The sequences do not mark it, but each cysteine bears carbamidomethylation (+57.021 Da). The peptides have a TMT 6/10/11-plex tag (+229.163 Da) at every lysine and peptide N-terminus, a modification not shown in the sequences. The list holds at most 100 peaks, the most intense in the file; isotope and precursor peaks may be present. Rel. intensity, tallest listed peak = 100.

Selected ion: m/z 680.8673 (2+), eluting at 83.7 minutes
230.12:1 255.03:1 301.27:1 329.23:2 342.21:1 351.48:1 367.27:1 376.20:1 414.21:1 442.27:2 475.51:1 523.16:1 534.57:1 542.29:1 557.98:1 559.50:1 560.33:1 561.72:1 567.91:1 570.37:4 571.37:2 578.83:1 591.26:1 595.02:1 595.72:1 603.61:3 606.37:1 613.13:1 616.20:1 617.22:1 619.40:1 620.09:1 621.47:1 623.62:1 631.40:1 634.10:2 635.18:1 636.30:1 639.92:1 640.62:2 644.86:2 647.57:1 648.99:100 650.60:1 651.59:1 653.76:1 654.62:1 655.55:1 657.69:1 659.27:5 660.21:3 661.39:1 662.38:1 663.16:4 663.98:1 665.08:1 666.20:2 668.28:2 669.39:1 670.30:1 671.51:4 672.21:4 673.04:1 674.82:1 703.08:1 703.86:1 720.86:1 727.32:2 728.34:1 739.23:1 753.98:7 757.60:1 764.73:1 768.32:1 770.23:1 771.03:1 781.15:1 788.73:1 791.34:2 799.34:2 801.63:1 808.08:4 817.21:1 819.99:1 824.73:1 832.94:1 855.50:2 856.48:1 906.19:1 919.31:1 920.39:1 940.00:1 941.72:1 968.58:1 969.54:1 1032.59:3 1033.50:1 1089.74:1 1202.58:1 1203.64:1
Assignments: y7+ (791.34), y9+ (1032.59), b1+ (329.23), b2+ (442.27), b3+ (570.37), b3+ isotope (571.37), y9+ isotope (1033.50)
Call: VIQPMGM[+15.9949]SPR
Confidence: 0.80
Could also be: VIQPM[+15.9949]GMSPR (0.05)
Positional isomers that this scan does not fully resolve.
From protein: Chaperone Ric-8A (RIC8A, Q9NPQ8) | Observed mass: 1359.720 Da

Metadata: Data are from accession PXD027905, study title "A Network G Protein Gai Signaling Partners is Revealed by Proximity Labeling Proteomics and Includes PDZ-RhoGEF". In terms of species, the sample is from Homo sapiens. Proteins were digested with trypsin. Fragmentation by CID; spectra measured on Orbitrap Fusion. Fragment masses are of low resolution, good to about 0.5 m/z.